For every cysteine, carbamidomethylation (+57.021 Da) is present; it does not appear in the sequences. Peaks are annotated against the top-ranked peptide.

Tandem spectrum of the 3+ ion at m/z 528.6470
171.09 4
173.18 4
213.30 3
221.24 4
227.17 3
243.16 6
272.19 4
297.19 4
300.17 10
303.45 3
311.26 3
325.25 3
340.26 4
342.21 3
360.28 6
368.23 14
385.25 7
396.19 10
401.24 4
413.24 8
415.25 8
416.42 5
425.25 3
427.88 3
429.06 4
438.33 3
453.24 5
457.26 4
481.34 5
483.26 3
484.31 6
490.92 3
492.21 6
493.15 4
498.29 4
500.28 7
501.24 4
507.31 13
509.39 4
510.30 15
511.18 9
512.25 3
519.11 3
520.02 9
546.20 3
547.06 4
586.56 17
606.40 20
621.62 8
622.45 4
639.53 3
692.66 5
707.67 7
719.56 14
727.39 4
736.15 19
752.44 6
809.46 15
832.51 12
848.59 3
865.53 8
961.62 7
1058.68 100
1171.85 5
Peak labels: 1058.68 is y9, 606.40 is y5, 736.15 is y14++, 586.56 is y10++, 719.56 is y6, 507.31 is y4, 832.51 is y7, 396.19 is b5-NH3, 413.24 is b5, 865.53 is b9, 961.62 is y8, 707.67 is y13++, 360.28 is y3, 752.44 is b8, 1171.85 is y10, 509.39 is b6-NH3, 171.09 is b2, 325.25 is b4-NH3, 342.21 is b4
Peptide call: LGGNALPELIVFGKR [high]
Elemental formula: C73H122N20O19
Calculated mass: 1582.9195 Da
Intensity explained: 53%
Cleavages seen: 11 of 14
Residues the ladder does not order: G3-N4, G13-R15

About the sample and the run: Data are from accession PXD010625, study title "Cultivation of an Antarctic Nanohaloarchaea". Peptides were produced with trypsin as the protease. Spectra from Orbitrap Fusion Lumos. MS2 resolution: low (0.5 m/z tolerance).